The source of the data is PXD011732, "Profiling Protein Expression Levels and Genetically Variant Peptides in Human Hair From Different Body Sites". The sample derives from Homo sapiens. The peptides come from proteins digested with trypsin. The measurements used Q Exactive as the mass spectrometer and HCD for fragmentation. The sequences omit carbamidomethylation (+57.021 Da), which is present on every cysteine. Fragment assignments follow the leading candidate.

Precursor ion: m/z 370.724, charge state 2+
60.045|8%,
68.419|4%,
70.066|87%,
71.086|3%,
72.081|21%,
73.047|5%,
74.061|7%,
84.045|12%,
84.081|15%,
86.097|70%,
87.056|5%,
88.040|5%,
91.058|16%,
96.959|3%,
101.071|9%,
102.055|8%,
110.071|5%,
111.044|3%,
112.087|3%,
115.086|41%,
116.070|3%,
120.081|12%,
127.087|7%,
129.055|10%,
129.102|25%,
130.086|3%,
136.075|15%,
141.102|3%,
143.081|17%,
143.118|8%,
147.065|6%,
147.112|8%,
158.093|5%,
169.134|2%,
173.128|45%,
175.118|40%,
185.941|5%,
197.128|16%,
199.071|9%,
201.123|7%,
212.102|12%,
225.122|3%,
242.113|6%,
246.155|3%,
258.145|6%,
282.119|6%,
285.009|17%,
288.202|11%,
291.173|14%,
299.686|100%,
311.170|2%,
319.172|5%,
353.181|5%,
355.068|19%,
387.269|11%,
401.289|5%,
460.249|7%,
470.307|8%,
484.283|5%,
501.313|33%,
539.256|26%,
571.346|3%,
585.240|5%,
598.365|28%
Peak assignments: 299.686 (y5++), 70.066 (imm P), 86.097 (imm L/I), 115.086 (a2+), 175.118 (y1+), 501.313 (y4+), 598.365 (y5+), 72.081 (imm V), 143.081 (b2+), 291.173 (y5-NH3++), 212.102 (int(PN)), 387.269 (y3+), 288.202 (y2+), 484.283 (y4-NH3+), 87.056 (imm N), 158.093 (y1-NH3+), 112.087 (imm R-NH3), 311.170 (int(PNV))
Assignment: AAPNVLR (0.98)
Elemental formula: C32H57N11O9; Calculated monoisotopic mass: 739.4341 Da; Share of listed intensity explained: 55%; Bond coverage: 5 of 6; Measured neutral mass: 739.433 Da; Order not shown by the fragments: none